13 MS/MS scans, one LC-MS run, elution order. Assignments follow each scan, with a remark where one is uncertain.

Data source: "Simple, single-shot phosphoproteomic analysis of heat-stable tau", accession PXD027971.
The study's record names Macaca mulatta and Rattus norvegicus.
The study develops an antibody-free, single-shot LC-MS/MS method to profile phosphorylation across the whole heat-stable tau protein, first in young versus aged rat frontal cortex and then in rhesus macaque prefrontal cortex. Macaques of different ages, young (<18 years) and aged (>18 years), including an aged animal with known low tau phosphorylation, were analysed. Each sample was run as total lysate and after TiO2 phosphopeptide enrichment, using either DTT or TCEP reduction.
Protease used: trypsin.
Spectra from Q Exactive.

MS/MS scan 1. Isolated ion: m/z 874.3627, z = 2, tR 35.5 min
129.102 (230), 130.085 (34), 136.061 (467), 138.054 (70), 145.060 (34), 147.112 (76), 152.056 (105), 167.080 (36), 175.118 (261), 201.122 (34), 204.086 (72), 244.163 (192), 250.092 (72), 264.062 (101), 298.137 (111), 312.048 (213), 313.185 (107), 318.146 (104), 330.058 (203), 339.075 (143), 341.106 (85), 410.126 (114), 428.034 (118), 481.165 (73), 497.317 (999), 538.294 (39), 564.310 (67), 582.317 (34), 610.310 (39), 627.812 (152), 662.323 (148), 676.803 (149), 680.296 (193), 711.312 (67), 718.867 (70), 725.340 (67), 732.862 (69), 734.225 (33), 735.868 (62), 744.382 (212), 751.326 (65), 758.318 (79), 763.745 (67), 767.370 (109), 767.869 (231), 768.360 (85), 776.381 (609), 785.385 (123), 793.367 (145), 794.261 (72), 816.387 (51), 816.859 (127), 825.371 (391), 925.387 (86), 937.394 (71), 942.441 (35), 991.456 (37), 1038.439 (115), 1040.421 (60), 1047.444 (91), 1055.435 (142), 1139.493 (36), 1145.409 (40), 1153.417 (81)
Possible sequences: {"DIS[Phospho]PSKDNM[Oxidation]S[Phospho]PPKR": "99%"}
Mods: phosphorylation on S3, oxidation on M9 and phosphorylation on S10; Calculated monoisotopic mass: 1746.7049 Da
Annotated peaks: y1 175.118 | a2 201.122 | b3-H3PO4 298.137 | PSK internal 313.185 | y4 497.317 | b6-H3PO4 610.310 | y11-H3PO4²⁺ 627.812 | y11²⁺ 676.803 | y12-H3PO4²⁺ 711.312 | b7-H3PO4 725.340 | parent-H3PO4²⁺ 825.371 | y7 925.387 | y8-H3PO4 942.441 | y8 1040.421 | b10-H3PO4 1153.417

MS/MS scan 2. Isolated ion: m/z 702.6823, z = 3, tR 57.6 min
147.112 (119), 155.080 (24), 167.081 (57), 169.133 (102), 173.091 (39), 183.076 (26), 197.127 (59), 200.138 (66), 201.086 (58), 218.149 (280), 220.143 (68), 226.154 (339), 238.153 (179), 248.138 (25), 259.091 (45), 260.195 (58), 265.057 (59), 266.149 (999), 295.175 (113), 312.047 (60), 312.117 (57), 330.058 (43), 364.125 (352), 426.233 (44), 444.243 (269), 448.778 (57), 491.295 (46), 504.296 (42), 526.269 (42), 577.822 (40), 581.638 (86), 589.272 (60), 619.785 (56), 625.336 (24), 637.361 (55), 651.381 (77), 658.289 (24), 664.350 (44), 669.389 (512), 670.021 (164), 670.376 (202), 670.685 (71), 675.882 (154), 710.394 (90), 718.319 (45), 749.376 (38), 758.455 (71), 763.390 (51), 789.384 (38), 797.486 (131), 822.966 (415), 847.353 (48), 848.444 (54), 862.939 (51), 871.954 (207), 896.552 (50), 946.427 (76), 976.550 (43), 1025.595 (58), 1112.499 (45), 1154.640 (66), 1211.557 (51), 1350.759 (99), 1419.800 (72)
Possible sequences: {"S[Phospho]PVPKS[Phospho]PVEEVKPKPEAK": "99%"}
Mods: phosphorylation on S1 and phosphorylation on S6; Calculated monoisotopic mass: 2105.0211 Da
Annotated peaks: y1 147.112 | b2-H3PO4 167.081 | PV-CO internal 169.133 | EA-CO internal 173.091 | EA-H2O internal 183.076 | PV internal 197.127 | y2-H2O 200.138 | EA internal 201.086 | y2 218.149 | PK internal 226.154 | EE internal 259.091 | b2 265.057 | b3-H3PO4 266.149 | b3 364.125 | y4-H2O 426.233 | y4 444.243 | y8²⁺ 448.778 | b5-H3PO4 491.295 | y9-H2O²⁺ 504.296 | y10²⁺ 577.822 | y15³⁺ 581.638 | b5 589.272 | y6-H2O 651.381 | b6-H3PO4 658.289 | y6 669.389 | parent-H3PO4³⁺ 670.021 | y12²⁺ 675.882 | y13-H3PO4²⁺ 710.394 | PKS[Phospho]PVE internal 718.319 | y7 797.486 | y15-H3PO4²⁺ 822.966 | y15²⁺ 871.954 | y8 896.552 | y9 1025.595 | b10-H3PO4 1112.499 | y10 1154.640 | b11-H3PO4 1211.557 | y12 1350.759

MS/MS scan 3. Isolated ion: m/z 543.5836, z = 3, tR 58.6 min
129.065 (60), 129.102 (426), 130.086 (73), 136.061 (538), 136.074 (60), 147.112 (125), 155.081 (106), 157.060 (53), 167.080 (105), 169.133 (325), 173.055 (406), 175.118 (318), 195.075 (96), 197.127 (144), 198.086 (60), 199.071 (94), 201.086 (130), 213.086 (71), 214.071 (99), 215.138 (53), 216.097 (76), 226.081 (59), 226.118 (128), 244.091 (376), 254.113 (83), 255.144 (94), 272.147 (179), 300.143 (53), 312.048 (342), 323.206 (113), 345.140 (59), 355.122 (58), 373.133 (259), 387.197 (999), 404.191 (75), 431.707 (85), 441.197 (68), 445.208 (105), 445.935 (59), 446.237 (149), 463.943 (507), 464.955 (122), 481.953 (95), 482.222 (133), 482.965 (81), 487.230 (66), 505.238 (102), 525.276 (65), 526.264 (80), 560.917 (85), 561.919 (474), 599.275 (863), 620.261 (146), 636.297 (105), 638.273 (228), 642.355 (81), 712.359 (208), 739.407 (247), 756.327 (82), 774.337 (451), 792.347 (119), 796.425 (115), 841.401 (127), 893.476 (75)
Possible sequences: {"SS[Phospho]PPATDPGPVPSSPR": "65%", "S[Phospho]SPPATDPGPVPSSPR": "25%", "SSPPAT[Phospho]DPGPVPSSPR": "10%"}
The fragments leave the site open.
Annotated peaks (first sequence): b2-H3PO4 157.060 | y1 175.118 | b3-H3PO4 254.113 | y2-NH3 255.144 | y5²⁺ 272.147 | y4 446.237 | y5-H2O 525.276 | y5-NH3 526.264 | b7-H3PO4 638.273 | y6 642.355 | y7 739.407 | b9-H3PO4 792.347 | y8 796.425 | y9 893.476

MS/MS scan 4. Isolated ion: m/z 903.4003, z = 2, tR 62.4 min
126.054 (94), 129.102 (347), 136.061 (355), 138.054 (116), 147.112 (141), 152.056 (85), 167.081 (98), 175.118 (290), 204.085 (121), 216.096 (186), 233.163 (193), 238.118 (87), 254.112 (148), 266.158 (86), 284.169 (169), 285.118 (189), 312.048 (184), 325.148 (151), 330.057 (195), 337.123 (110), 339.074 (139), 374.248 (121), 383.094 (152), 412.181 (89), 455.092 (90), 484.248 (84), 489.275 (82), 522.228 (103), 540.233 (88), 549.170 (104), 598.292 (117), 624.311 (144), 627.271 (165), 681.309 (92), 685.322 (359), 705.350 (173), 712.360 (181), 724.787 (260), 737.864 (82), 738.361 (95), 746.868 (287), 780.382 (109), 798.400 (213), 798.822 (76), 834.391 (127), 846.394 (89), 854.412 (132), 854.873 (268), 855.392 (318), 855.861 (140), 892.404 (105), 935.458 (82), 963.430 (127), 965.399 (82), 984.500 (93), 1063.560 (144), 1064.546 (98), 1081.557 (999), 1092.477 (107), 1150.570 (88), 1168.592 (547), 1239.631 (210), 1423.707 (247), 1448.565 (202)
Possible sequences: {"TNS[Phospho]PSASPSVLSNAEHK": "90%"}
Mods: phosphorylation on S3; Calculated monoisotopic mass: 1804.7993 Da
Annotated peaks: y1-H2O 129.102 | y1 147.112 | b2 216.096 | y2-H2O 266.158 | y2 284.169 | b3-H3PO4 285.118 | b3 383.094 | y4 484.248 | b6-H3PO4 540.233 | b5-H2O 549.170 | y5 598.292 | b7-H3PO4 627.271 | y6 685.322 | y14²⁺ 712.360 | y15-H3PO4²⁺ 746.868 | y7 798.400 | parent-H3PO4²⁺ 854.412 | y9 984.500 | y10-H2O 1063.560 | y10-NH3 1064.546 | y10 1081.557 | y11-H2O 1150.570 | y11 1168.592 | y12 1239.631 | y14 1423.707

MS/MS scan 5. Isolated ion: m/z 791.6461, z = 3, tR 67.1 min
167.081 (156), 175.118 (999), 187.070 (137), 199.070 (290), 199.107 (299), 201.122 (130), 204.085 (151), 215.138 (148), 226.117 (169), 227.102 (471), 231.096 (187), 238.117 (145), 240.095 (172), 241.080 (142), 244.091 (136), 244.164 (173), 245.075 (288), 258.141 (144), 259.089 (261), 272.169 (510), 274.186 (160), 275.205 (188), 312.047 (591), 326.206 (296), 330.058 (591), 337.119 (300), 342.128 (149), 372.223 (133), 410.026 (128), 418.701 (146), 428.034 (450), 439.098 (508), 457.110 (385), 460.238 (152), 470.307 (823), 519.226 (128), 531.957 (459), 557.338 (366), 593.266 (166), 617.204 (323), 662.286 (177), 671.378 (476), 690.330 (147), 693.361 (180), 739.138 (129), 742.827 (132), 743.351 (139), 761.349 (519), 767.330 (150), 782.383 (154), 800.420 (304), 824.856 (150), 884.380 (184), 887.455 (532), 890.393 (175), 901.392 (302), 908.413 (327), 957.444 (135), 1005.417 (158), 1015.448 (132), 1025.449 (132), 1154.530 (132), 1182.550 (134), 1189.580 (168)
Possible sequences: {"RASYDS[Phospho]VEDS[Phospho]SESENSPVVR": "50%", "RASYDS[Phospho]VEDSS[Phospho]ESENSPVVR": "50%"}
The fragments leave the site open.
Annotated peaks (first sequence): y1 175.118 | y2 274.186 | y4 470.307 | y5 557.338 | b5 593.266 | b6-H3PO4 662.286 | y6 671.378 | b7-H3PO4 761.349 | y7 800.420 | y8 887.455 | b8-H3PO4 890.393 | b9-H3PO4 1005.417

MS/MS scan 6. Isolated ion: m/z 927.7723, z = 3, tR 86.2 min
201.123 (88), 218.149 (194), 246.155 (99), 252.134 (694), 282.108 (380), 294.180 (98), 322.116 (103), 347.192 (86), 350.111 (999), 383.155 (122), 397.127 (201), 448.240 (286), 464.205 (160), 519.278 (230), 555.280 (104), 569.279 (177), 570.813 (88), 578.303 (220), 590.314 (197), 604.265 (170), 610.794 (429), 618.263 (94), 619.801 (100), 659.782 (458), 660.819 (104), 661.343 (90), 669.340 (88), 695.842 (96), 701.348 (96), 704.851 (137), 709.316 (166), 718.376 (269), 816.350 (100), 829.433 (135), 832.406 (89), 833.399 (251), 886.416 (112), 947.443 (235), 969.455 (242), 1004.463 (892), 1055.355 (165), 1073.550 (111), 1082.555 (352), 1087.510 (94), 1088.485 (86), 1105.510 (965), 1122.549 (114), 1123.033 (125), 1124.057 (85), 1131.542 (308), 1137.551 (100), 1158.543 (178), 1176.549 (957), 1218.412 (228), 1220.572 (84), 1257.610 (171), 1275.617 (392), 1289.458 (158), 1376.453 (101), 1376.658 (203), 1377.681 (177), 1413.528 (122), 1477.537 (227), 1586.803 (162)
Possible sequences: {"AVPAT[Phospho]PPRTGS[Phospho]PLTVATGNDQAATEAK": "85%", "AVPAT[Phospho]PPRT[Phospho]GSPLTVATGNDQAATEAK": "5%"}
The fragments leave the site open.
Mods: phosphorylation on T5 and phosphorylation on S11; Calculated monoisotopic mass: 2780.2783 Da
Annotated peaks (first sequence): y2-NH3 201.123 | y2 218.149 | y3 347.192 | PAT[Phospho] internal 350.111 | y4 448.240 | y5 519.278 | y6 590.314 | y7-NH3 701.348 | b14-H3PO4²⁺ 704.851 | y7 718.376 | y8 833.399 | y9 947.443 | y10 1004.463 | y22-H3PO4²⁺ 1082.555 | y11-H2O 1087.510 | y11-NH3 1088.485 | y11 1105.510 | y22-NH3²⁺ 1123.033 | y22²⁺ 1131.542 | y12-H2O 1158.543 | y12 1176.549 | y13-H2O 1257.610 | y13 1275.617 | y14 1376.658 | y16 1586.803

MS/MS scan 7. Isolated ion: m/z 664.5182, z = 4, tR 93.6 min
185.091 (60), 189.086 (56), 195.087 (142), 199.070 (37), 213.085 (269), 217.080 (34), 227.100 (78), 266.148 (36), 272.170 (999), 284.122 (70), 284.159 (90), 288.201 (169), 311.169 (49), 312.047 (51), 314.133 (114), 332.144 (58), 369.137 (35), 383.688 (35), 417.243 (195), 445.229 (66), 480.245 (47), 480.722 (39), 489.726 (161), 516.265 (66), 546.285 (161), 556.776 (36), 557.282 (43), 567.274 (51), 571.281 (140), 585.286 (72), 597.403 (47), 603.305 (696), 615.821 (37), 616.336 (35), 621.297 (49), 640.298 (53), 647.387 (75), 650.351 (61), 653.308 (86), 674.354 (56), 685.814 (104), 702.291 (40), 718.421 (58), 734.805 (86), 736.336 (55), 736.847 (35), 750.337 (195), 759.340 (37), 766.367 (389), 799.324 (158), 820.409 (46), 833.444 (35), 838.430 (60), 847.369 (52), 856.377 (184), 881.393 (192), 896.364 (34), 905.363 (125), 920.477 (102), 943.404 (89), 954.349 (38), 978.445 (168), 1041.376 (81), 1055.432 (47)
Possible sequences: {"GHHLAHY[Phospho]RAS[Phospho]EEEPDYGEELR": "75%", "GHHLAHYRAS[Phospho]EEEPDY[Phospho]GEELR": "15%"}
The fragments leave the site open.
Annotated peaks (first sequence): b2 195.087 | y2 288.201 | b3-H2O 314.133 | b3 332.144 | y6²⁺ 383.688 | y3 417.243 | b4 445.229 | y8-H2O²⁺ 480.722 | y8²⁺ 489.726 | b5 516.265 | y4 546.285 | y5 603.305 | y6 766.367 | y7 881.393 | y8 978.445

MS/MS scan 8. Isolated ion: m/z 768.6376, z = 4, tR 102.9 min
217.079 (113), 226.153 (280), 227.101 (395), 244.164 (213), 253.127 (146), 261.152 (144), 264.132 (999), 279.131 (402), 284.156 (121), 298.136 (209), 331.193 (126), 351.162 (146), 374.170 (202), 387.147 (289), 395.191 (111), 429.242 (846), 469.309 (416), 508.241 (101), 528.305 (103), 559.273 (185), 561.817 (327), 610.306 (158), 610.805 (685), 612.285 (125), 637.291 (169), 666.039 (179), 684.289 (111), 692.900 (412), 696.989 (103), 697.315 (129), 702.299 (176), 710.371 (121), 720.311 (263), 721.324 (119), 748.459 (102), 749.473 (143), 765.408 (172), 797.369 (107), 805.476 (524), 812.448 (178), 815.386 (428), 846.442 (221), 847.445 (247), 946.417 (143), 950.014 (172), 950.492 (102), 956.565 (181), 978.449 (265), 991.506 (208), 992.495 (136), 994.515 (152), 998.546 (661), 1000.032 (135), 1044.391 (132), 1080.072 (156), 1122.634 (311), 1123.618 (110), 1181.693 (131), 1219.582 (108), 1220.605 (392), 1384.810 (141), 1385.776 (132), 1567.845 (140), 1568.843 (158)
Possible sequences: {"S[Phospho]PPSYSTLYPSSDPKPPHLKGQVVPANK": "65%", "SPPSYS[Phospho]TLYPSSDPKPPHLKGQVVPANK": "10%", "SPPS[Phospho]YSTLYPSSDPKPPHLKGQVVPANK": "10%"}
The fragments leave the site open.
Annotated peaks (first sequence): y2 261.152 | b3-H3PO4 264.132 | b4-H3PO4 351.162 | PSSD internal 387.147 | y4 429.242 | y5 528.305 | y19³⁺ 666.039 | y13²⁺ 692.900 | b7-H3PO4 702.299 | y15²⁺ 805.476 | y8 812.448 | b8-H3PO4 815.386 | y18²⁺ 950.014 | b9-H3PO4 978.449 | y19²⁺ 998.546 | y20²⁺ 1080.072 | y13 1384.810

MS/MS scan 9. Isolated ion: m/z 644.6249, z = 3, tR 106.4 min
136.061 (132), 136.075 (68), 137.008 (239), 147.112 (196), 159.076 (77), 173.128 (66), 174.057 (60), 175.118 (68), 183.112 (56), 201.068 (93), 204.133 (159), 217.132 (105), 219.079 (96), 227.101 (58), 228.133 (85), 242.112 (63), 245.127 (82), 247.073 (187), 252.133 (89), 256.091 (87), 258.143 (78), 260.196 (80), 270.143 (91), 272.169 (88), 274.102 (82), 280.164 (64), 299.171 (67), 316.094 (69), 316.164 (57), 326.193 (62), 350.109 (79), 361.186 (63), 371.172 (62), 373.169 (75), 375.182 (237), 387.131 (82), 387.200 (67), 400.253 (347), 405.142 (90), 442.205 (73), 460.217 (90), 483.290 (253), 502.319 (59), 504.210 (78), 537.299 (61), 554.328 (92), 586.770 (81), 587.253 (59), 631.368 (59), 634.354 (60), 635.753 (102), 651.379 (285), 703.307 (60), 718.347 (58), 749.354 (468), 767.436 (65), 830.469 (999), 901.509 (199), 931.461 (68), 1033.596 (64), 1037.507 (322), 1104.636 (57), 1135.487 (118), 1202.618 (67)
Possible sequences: {"MDSAVQASLS[Phospho]LPAT[Phospho]PVGK": "75%", "MDSAVQAS[Phospho]LSLPAT[Phospho]PVGK": "20%"}
The fragments leave the site open.
Annotated peaks (first sequence): y1 147.112 | y2 204.133 | a2 219.079 | b2 247.073 | DSA-H2O internal 256.091 | SAV internal 258.143 | DSA internal 274.102 | AVQ internal 299.171 | b3-H2O 316.094 | y7-H3PO4²⁺ 326.193 | PAT[Phospho] internal 350.109 | DSAV internal 373.169 | y7²⁺ 375.182 | b4-H2O 387.131 | y4 400.253 | b4 405.142 | y5-H3PO4 483.290 | b5 504.210 | y6-H3PO4 554.328 | y7-H3PO4 651.379 | b7 703.307 | y7 749.354 | y9-H3PO4 931.461 | y12-H3PO4 1202.618

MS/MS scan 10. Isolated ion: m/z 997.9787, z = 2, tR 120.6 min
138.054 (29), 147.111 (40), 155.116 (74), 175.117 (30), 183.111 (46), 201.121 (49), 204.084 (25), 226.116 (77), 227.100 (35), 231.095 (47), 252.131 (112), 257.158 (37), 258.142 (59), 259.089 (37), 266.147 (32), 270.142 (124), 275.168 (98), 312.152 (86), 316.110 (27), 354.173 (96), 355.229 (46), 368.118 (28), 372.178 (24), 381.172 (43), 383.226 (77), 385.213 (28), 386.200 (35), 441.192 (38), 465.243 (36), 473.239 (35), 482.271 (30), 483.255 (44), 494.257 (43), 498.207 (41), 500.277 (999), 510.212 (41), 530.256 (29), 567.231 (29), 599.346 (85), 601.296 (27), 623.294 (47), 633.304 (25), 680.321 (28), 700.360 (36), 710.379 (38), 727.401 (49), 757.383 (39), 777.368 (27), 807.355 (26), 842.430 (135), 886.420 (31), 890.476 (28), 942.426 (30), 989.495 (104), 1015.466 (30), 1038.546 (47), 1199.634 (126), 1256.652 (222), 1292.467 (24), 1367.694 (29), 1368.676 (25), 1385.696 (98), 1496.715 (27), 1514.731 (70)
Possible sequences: {"LSS[Phospho]IEEGPLFDQVPQQK": "80%", "LS[Phospho]SIEEGPLFDQVPQQK": "20%"}
The fragments leave the site open.
Annotated peaks (first sequence): y1 147.111 | b2-H2O 183.111 | b2 201.121 | PQ internal 226.116 | EE-CO internal 231.095 | y2-H2O 257.158 | y2-NH3 258.142 | EE internal 259.089 | b3-H3PO4 270.142 | y2 275.168 | EEG internal 316.110 | PQQ internal 354.173 | b3 368.118 | b4-H3PO4 383.226 | y3-H2O 385.213 | y3-NH3 386.200 | y4-NH3 483.255 | y4 500.277 | y5 599.346 | PLFDQ internal 601.296 | PLFDQV internal 700.360 | y6-NH3 710.379 | y6 727.401 | y7 842.430 | y8 989.495 | y10 1199.634 | y11 1256.652 | y12-NH3 1368.676 | y12 1385.696 | y13-H2O 1496.715 | y13 1514.731

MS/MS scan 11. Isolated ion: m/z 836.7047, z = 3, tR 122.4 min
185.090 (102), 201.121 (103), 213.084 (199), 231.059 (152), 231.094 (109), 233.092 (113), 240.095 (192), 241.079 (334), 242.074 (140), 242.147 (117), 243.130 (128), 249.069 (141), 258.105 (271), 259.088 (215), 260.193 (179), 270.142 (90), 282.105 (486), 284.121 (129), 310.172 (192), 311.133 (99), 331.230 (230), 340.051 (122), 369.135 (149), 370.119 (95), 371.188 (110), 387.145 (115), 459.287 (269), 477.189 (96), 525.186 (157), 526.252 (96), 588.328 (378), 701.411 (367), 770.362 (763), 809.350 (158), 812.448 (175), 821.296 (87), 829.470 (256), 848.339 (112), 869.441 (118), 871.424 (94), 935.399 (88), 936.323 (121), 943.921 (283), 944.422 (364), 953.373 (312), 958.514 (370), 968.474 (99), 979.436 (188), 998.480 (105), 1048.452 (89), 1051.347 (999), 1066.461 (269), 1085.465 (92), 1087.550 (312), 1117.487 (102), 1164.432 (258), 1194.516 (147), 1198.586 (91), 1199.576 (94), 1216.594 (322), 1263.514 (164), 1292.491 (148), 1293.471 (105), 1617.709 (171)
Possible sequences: {"VPS[Phospho]PGSSEDDLQEEEQLEQAIK": "70%", "VPSPGS[Phospho]SEDDLQEEEQLEQAIK": "15%", "VPSPGSS[Phospho]EDDLQEEEQLEQAIK": "15%"}
The fragments leave the site open.
Annotated peaks (first sequence): DD internal 231.059 | EE-CO internal 231.094 | QE-H2O internal 240.095 | EE-H2O internal 241.079 | LQ internal 242.147 | LE internal 243.130 | QE internal 258.105 | EE internal 259.088 | y2 260.193 | y3 331.230 | QEE-H2O internal 369.135 | LQE internal 371.188 | QEE internal 387.145 | y4 459.287 | y5 588.328 | y6 701.411 | y7-NH3 812.448 | b8 821.296 | y7 829.470 | b9 936.323 | y16-NH3²⁺ 943.921 | y16-NH3²⁺+i 944.422 | b10-H3PO4 953.373 | y8 958.514 | b10 1051.347 | b11-H3PO4 1066.461 | y9 1087.550 | b11 1164.432 | b12-H3PO4 1194.516 | y10-H2O 1198.586 | y10-NH3 1199.576 | y10 1216.594 | b12 1292.491

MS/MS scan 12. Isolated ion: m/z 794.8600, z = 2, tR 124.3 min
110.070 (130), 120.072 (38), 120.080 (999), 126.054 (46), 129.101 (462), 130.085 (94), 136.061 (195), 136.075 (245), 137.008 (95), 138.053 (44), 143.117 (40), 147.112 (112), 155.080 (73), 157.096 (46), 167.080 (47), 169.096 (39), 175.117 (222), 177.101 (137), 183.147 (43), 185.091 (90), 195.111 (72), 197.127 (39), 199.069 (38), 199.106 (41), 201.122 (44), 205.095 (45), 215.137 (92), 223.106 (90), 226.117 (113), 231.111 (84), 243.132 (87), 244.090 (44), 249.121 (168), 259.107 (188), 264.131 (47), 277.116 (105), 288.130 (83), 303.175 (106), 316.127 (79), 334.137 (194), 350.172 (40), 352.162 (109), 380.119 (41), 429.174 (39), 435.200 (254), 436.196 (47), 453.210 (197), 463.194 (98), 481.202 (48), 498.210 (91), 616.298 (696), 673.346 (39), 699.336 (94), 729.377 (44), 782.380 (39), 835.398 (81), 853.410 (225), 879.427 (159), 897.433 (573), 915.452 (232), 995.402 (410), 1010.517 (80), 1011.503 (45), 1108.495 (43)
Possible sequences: {"EFGFLPTT[Phospho]PSEQR": "98%"}
Mods: phosphorylation on T8; Calculated monoisotopic mass: 1587.6970 Da
Annotated peaks: Imm-F 120.080 | PS-CO internal 157.096 | PS-H2O internal 167.080 | y1 175.117 | FG-CO internal 177.101 | PS internal 185.091 | PT internal 199.106 | FG internal 205.095 | a2 249.121 | b2-H2O 259.107 | b2 277.116 | y2 303.175 | b3-H2O 316.127 | b3 334.137 | y6-H3PO4²⁺ 350.172 | FGF internal 352.162 | PTT[Phospho] internal 380.119 | a4 453.210 | b4-H2O 463.194 | b4 481.202 | y8²⁺ 498.210 | y5 616.298 | y6-H3PO4 699.336 | y8-H3PO4 897.433 | y8 995.402 | y9-H3PO4 1010.517 | y9 1108.495

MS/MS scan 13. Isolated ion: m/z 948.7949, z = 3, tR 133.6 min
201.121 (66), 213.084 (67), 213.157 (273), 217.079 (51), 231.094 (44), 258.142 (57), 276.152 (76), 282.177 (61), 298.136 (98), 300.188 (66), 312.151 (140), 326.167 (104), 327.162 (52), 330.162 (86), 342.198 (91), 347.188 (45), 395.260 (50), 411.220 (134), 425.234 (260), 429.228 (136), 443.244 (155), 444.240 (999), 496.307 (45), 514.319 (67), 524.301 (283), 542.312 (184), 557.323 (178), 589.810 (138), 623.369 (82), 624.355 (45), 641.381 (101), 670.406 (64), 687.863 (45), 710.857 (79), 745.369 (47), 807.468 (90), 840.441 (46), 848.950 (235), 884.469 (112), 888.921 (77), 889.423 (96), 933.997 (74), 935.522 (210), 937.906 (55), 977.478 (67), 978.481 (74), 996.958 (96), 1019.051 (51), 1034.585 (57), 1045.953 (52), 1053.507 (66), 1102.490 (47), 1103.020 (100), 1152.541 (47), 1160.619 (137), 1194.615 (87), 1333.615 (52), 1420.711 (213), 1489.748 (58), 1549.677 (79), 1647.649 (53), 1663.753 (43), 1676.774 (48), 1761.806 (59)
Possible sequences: {"VIETVVISETGES[Phospho]PEC[Carbamidomethyl]VGAHLLPAEK": "98%"}
Mods: phosphorylation on S13 and carbamidomethylation on C16; Calculated monoisotopic mass: 2843.3664 Da
Annotated peaks: TV internal 201.121 | ET-H2O internal 213.084 | b2 213.157 | SE internal 217.079 | ET internal 231.094 | y2-H2O 258.142 | y2 276.152 | LPA internal 282.177 | PAE internal 298.136 | TVV internal 300.188 | y3-NH3 330.162 | b3 342.198 | y3 347.188 | LLPA internal 395.260 | LPAE internal 411.220 | b4-H2O 425.234 | ETVV internal 429.228 | b4 443.244 | y4 444.240 | a5 514.319 | b5-H2O 524.301 | b5 542.312 | y5 557.323 | b6-H2O 623.369 | b6 641.381 | y6 670.406 | y13²⁺ 710.857 | y14-H3PO4²⁺ 745.369 | y7 807.468 | y17-H3PO4²⁺ 888.921 | y17-H3PO4²⁺+i 889.423 | y9 935.522 | y17²⁺ 937.906 | y19-H3PO4²⁺ 996.958 | y10 1034.585 | y19²⁺ 1045.953 | y20-H3PO4²⁺ 1053.507 | y20²⁺ 1102.490 | y11 1194.615 | y13 1420.711